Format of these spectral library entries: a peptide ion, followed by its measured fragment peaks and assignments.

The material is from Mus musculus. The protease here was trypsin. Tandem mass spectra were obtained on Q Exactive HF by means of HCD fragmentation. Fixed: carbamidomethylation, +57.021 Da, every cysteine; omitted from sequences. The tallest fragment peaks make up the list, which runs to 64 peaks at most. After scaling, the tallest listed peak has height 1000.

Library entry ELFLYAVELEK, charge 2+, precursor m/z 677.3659
120.081 | 1000 imm F; 129.102 | 121 y1-H2O; 130.065 | 23
130.086 | 104 y1-NH3; 136.076 | 229 imm Y; 143.117 | 104 int. AV-CO
147.113 | 169 y1; 159.092 | 53; 166.086 | 79
171.112 | 103 int. AV; 173.129 | 113; 175.118 | 75
185.056 | 65; 197.128 | 136; 199.180 | 31
201.123 | 105 int. VE-CO; 207.112 | 24 int. YA-CO; 212.067 | 24
213.049 | 30; 213.087 | 23; 215.139 | 661 a2
222.660 | 65; 225.122 | 93 b2-H2O; 229.118 | 107 int. VE
230.076 | 158; 233.164 | 174 int. LF-CO; 235.108 | 100 int. YA
243.133 | 425 b2; 249.159 | 60; 258.144 | 81 y2-H2O
260.198 | 32; 261.158 | 124 int. LF; 262.140 | 27
276.154 | 63 y2; 298.140 | 31; 300.153 | 93 int. AVE
318.180 | 32; 334.174 | 24 int. YAV; 342.202 | 55 int. VEL
344.196 | 31; 348.191 | 26 int. LYA; 358.160 | 30
372.190 | 125 b3-H2O; 389.237 | 135 y3; 390.200 | 93 b3
407.263 | 59; 413.239 | 28 int. AVEL; 463.216 | 63 int. YAVE
477.234 | 23; 495.259 | 24 int. FLYA; 500.271 | 54 y4-H2O
518.283 | 92 y4; 617.344 | 128 y5; 688.386 | 214 y6
764.419 | 55; 851.449 | 345 y7; 863.481 | 24
964.531 | 156 y8; 977.520 | 26; 1048.514 | 24
1111.598 | 90 y9; 1124.591 | 24; 1161.591 | 29
1258.646 | 31
P(correct): 99%

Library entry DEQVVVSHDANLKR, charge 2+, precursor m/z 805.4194
129.102 | 346; 130.086 | 53; 136.075 | 82
147.112 | 176; 158.092 | 57 y1-NH3; 171.112 | 175
175.118 | 1000 y1; 201.343 | 140; 201.365 | 85
215.102 | 62; 215.138 | 59; 217.082 | 194 a2
223.619 | 126; 244.128 | 71; 244.164 | 156
245.076 | 258 b2; 255.144 | 57; 262.101 | 64
262.138 | 56; 284.196 | 376; 287.135 | 146
304.976 | 52; 314.169 | 74; 355.125 | 75 b3-H2O
359.158 | 50; 360.156 | 49; 373.135 | 807 b3
373.186 | 64; 374.165 | 207; 376.182 | 58
377.187 | 62; 385.207 | 202; 421.171 | 85
444.203 | 64; 457.239 | 54; 470.751 | 49 y8++
472.201 | 494 b4; 477.228 | 76; 478.230 | 159
505.207 | 210; 513.316 | 52 y4-NH3; 520.290 | 55 y9++
569.821 | 70 y10++; 571.270 | 82 b5; 600.284 | 52
601.375 | 225 y5; 618.289 | 82; 674.381 | 50 y12-H2O++
674.875 | 72 y12-NH3++; 716.404 | 158 y6; 725.343 | 72
741.358 | 52; 747.894 | 54 y13++; 769.426 | 65
785.370 | 286; 787.419 | 340; 788.398 | 345
853.460 | 200 y7; 938.491 | 60; 940.491 | 643 y8
1039.564 | 671 y9; 1125.490 | 52; 1138.631 | 509 y10
1237.698 | 93 y11
P(correct): 90%

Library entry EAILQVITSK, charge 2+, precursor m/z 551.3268
120.081 | 1000; 126.056 | 110; 129.102 | 958 y1-H2O
130.086 | 347 y1-NH3; 136.076 | 350; 147.112 | 675 y1
155.081 | 230; 157.096 | 70; 157.134 | 116
159.092 | 122; 173.092 | 555 a2; 175.118 | 385
183.076 | 311 b2-H2O; 183.111 | 73; 185.091 | 176
185.165 | 145; 187.143 | 71; 195.088 | 140
195.112 | 73; 197.129 | 68; 199.179 | 168
200.139 | 206; 201.086 | 724 b2; 202.082 | 76
207.112 | 113; 213.160 | 122; 215.138 | 129
226.155 | 266; 228.133 | 171; 234.144 | 386 y2
239.094 | 152; 242.149 | 576; 243.132 | 113
244.165 | 913; 256.130 | 125; 268.164 | 210
285.134 | 125; 296.160 | 175 b3-H2O; 308.171 | 132
314.169 | 147 b3; 332.710 | 126; 335.191 | 706 y3
339.717 | 134; 341.217 | 331 int. LQV; 342.154 | 77
355.232 | 159 int. ILQ; 386.164 | 77; 409.242 | 120 b4-H2O
421.252 | 134; 448.276 | 404 y4; 483.219 | 179
527.354 | 175; 547.342 | 444 y5; 562.752 | 172
591.261 | 437; 648.321 | 129; 658.378 | 300 y6-NH3
675.402 | 464 y6; 775.479 | 141; 777.432 | 69
788.488 | 466 y7; 789.481 | 159; 840.375 | 236
987.440 | 153
P(correct): 99%